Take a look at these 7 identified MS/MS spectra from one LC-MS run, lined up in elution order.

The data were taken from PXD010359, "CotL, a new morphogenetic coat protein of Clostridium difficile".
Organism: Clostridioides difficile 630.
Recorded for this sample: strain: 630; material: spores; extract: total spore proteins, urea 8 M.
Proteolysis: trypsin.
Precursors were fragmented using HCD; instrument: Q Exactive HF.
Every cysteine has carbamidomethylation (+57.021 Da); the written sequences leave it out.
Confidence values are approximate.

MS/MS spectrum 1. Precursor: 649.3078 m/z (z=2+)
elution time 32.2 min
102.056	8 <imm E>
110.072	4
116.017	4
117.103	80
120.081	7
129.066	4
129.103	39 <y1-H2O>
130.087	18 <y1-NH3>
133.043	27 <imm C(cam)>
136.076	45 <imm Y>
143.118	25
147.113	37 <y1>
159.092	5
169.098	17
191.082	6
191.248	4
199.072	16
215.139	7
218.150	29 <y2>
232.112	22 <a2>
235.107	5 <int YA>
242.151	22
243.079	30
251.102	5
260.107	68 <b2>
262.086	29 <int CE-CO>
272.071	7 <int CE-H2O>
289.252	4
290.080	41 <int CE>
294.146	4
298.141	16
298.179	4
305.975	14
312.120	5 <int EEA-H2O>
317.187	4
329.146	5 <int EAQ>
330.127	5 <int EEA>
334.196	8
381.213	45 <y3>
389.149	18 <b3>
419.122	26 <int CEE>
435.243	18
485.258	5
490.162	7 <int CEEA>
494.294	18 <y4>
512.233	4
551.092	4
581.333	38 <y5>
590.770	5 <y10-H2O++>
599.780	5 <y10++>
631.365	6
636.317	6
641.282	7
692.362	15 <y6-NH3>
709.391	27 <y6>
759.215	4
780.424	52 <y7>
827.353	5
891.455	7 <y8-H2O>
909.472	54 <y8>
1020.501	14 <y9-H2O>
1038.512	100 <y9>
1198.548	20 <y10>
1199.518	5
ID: VCEEAQSLYAK
Probability correct: 99%

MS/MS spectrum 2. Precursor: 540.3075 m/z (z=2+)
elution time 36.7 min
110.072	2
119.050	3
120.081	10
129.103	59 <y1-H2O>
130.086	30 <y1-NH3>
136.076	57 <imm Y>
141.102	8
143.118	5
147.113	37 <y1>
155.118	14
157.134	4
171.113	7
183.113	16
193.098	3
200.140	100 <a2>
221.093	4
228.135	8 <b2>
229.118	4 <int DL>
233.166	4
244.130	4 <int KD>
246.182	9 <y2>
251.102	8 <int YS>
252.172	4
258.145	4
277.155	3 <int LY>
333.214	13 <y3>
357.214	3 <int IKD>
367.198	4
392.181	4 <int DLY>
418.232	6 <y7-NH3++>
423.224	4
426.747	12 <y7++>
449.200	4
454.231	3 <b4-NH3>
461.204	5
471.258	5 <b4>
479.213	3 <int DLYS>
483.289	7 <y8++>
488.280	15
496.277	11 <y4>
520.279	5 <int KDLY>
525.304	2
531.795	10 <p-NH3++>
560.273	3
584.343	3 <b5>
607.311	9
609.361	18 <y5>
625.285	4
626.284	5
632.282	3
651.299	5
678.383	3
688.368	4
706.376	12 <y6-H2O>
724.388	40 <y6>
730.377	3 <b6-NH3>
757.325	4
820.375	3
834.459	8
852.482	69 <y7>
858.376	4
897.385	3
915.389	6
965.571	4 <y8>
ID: NIKDLYSVK
Probability correct: 99%

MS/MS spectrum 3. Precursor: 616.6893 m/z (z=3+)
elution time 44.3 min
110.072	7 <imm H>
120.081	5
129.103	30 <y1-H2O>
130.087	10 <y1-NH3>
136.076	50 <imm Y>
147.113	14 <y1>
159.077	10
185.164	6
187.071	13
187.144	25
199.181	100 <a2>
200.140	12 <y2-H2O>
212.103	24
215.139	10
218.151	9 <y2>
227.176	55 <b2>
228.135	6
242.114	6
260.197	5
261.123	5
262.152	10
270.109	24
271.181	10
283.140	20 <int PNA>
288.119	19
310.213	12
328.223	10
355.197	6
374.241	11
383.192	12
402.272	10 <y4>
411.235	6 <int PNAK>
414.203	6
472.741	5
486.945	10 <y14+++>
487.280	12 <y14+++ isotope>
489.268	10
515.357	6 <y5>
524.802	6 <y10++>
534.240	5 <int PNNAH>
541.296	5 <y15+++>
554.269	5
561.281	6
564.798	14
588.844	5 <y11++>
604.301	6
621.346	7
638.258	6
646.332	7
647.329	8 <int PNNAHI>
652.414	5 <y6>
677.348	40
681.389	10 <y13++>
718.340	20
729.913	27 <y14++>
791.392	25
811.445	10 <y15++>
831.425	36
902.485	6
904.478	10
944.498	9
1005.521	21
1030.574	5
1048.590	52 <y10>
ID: LIYPNAKPNNAHIALAK
Probability correct: 99%
Likely interfering peptide: ILTINPGSTSTK, 2+, precursor 616.35. Ions: b3 328.223, y7 677.348, y8 791.392, y9 904.478, y10 1005.521

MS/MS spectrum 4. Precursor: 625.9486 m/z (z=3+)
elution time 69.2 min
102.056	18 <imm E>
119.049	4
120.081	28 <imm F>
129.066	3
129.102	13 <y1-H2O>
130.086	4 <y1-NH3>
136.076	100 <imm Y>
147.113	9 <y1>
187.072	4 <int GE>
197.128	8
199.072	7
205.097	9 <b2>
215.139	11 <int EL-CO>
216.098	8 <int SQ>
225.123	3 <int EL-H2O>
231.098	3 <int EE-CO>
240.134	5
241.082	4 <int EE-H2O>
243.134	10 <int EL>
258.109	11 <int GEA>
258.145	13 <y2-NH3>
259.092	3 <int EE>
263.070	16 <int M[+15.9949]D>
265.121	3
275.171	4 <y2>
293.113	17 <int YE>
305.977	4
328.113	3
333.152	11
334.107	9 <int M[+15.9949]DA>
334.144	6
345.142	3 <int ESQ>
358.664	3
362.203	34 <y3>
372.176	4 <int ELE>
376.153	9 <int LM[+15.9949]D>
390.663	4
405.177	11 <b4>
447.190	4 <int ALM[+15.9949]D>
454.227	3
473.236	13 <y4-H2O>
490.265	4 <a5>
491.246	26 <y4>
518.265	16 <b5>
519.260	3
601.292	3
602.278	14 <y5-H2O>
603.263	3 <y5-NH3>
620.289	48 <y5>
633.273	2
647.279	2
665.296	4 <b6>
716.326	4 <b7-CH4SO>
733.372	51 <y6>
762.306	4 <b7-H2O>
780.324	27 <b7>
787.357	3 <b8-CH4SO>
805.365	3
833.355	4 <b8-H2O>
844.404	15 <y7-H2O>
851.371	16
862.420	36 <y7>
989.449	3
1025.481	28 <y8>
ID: FGEALM[+15.9949]DAYELEESQK
Probability correct: 99%

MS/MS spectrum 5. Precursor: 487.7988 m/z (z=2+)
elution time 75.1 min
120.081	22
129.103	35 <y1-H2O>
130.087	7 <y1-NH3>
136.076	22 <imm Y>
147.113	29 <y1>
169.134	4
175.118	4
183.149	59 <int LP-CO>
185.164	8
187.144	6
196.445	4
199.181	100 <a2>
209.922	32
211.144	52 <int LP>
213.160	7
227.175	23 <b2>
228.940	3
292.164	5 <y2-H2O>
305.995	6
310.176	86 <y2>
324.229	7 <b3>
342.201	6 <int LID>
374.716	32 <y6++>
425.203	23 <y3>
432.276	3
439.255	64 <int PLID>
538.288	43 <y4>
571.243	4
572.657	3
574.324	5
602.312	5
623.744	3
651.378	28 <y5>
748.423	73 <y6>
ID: LLPLIDYK
Probability correct: 99%

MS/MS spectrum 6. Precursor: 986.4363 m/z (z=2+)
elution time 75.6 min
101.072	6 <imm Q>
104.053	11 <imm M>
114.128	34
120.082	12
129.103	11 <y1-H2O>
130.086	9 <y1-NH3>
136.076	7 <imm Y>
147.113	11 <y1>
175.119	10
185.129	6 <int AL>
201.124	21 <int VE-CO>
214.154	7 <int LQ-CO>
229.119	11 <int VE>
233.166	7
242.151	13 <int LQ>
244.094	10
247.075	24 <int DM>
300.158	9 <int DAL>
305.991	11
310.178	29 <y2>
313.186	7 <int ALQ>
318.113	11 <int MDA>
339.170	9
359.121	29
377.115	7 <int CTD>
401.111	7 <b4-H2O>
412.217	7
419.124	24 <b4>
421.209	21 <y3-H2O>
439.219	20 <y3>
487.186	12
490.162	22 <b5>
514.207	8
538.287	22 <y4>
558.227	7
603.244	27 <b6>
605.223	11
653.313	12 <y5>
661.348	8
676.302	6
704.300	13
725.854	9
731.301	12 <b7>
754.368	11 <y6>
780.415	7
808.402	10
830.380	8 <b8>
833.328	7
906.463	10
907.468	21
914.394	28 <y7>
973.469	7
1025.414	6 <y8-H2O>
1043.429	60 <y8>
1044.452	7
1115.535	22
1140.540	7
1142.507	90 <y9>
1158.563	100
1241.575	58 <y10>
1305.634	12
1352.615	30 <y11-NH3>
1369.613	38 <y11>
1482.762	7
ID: GDMDALQVVECTDVEYK
Probability correct: 99%

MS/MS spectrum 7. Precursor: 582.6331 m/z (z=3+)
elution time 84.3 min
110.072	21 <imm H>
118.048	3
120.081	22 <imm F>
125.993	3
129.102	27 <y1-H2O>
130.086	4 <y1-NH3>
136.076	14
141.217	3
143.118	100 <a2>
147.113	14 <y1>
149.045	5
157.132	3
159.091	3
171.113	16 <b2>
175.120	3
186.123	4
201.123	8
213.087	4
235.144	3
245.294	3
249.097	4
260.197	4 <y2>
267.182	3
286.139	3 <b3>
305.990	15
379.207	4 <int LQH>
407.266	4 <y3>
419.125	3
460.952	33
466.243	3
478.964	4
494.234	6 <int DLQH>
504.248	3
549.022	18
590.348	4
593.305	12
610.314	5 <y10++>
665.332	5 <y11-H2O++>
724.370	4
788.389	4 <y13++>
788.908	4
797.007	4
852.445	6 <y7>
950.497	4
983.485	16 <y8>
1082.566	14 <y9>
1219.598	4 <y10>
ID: GIDLQHVMQETSFIK
Probability correct: 99%